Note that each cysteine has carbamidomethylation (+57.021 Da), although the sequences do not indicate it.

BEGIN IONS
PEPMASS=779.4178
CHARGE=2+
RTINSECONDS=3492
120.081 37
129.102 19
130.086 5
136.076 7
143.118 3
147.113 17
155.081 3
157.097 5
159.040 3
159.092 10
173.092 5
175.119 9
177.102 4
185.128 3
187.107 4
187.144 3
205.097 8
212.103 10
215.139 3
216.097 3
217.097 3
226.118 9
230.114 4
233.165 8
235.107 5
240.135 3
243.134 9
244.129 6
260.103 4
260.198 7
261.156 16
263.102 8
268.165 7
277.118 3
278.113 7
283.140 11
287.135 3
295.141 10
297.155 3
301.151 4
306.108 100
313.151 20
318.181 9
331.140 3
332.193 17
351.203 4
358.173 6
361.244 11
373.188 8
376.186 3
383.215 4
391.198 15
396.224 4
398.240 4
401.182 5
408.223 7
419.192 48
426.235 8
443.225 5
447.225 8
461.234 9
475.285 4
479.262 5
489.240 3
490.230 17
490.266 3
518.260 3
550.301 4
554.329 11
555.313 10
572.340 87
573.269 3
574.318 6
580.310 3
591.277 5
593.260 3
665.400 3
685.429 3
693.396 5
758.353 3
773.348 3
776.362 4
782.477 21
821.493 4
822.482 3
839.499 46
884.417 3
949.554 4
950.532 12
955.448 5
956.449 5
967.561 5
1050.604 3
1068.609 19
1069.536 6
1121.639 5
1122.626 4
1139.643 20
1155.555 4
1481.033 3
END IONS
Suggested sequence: (carb)-DFIATQGPLPNTLK (prob. 99%)
Chemical formula: C70H112N18O22 | Calculated mass: 1556.8199 Da | Explained intensity: 71% | Bond coverage: 13 of 13 | Measured neutral mass: 1556.821 Da | Order not fixed by the main ion series: none
Peak annotations: F immonium (120.08), y1-H2O (129.10), y1-NH3 (130.09), y1 (147.11), internal GP (155.08), b1 (159.04), internal AT (173.09), internal IA (185.13), internal TL-CO (187.14), internal PN (212.10), internal TL (215.14), internal NT (216.10), internal TQ (230.11), y2 (260.20), internal GPL (268.17), a2 (278.11), internal QGP (283.14), internal TQG (287.14), internal PNT-H2O (295.14), internal ATQ (301.15), b2 (306.11), internal PNT (313.15), internal ATQG (358.17), y3 (361.24), a3 (391.20), internal QGPL (396.22), b3-H2O (401.18), b3 (419.19), internal LPNT (426.24), y4 (475.29), b4 (490.23), y5-H2O (554.33), y5-NH3 (555.31), y5 (572.34), b5-H2O (573.27), b5 (591.28), y6 (685.43), b7-H2O (758.35), b7 (776.36), y7 (782.48), y8-H2O (821.49), y8 (839.50), y9-H2O (949.55), y9-NH3 (950.53), y9 (967.56), y10-H2O (1050.60), y10 (1068.61), y11-H2O (1121.64), y11-NH3 (1122.63), y11 (1139.64)

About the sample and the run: Taxonomy: Homo sapiens. Experimental condition: clinical group: histologically normal; time: adult; material: monocytes; extract: basic reversed-phase peptide fractionation; method: basic reversed-phase fractionation, LTQ Orbitrap Elite; fraction: 27. Enzymatic digestion was performed using trypsin. Fragmented using HCD.